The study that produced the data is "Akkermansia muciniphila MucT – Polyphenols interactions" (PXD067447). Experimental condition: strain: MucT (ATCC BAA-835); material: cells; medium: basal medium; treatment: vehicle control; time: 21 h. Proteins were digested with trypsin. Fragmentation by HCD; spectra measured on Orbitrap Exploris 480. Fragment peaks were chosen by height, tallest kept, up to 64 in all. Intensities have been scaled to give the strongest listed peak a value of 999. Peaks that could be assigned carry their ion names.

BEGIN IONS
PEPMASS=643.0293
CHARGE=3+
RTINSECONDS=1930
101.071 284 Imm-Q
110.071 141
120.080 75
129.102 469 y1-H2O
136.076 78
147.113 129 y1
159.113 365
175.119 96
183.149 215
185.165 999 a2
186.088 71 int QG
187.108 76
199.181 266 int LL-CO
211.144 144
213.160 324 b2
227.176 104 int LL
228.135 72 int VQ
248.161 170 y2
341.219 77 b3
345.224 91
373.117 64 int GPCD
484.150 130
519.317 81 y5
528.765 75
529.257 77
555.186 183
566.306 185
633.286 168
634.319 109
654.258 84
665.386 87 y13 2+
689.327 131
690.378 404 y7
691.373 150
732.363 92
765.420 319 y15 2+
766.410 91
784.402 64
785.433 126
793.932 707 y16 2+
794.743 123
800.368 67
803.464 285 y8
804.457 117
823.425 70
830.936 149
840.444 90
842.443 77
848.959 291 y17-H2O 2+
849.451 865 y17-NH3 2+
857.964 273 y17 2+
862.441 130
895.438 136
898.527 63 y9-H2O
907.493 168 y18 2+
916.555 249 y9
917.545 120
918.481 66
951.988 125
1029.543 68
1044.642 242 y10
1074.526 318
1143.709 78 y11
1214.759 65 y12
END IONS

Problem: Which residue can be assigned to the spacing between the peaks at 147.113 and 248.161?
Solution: gap=101.048; residue=threonine (T); residue mass=101.048

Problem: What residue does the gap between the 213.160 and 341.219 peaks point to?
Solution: The peaks are 128.059 apart, matching glutamine (Q) with residue mass 128.059.

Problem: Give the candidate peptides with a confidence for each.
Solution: LVQGPCDAVKLLGNGTLTK
Probability correct: 99%

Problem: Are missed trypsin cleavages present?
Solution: The number of missed sites is 1: after K10.

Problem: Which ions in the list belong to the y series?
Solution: y1, y2, y5, y7, y8, y9, y10, y11, y12, y13, y15, y16, y17 and y18.

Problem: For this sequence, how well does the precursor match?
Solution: Calculation gives m/z 643.0276, hence an error of +2.7 ppm.

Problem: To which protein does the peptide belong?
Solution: Large ribosomal subunit protein uL15 (rplO, B2UQM8), residues 104 to 122.